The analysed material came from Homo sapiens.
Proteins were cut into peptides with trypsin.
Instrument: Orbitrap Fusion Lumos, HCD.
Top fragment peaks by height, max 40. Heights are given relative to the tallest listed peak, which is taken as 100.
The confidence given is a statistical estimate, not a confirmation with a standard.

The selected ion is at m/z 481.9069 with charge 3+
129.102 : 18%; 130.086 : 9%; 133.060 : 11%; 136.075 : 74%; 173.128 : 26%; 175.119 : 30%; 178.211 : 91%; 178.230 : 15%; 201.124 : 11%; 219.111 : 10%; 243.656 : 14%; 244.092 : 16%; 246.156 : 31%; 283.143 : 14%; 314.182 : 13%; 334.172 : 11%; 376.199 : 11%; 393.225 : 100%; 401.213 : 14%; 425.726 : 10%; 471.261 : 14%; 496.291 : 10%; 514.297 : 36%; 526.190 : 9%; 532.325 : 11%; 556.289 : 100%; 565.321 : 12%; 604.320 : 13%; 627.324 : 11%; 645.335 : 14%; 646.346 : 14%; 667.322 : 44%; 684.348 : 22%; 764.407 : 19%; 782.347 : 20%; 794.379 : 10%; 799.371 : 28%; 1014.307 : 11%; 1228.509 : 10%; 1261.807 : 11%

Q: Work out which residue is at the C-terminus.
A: Residue: arginine (R).

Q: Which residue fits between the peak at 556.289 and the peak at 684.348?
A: Observed 128.059, residue mass 128.059, matched to glutamine (Q).

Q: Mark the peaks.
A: 175.119 is y1 | 246.156 is y2 | 393.225 is y3 | 556.289 is y4 | 684.348 is y5 | 799.371 is y6 | 314.182 is b2 | 401.213 is b3 | 514.297 is b4 | 645.335 is b5 | 376.199 is y3-NH3 | 667.322 is y5-NH3 | 782.347 is y6-NH3 | 496.291 is b4-H2O | 627.324 is b5-H2O | 173.128 is int(SL-CO) | 201.124 is int(SL) | 219.111 is int(FA) | 244.092 is int(DQ) | 136.075 is immonium Y

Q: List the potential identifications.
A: AK[GG]SLMDQYFAR (confidence 0.99)

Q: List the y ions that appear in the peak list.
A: y1, y2, y3, y4, y5 and y6.

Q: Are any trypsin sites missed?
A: None present.

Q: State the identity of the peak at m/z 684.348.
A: Ion y5 is the peak at m/z 684.348: the last 5 residues (QYFAR), charge 1+.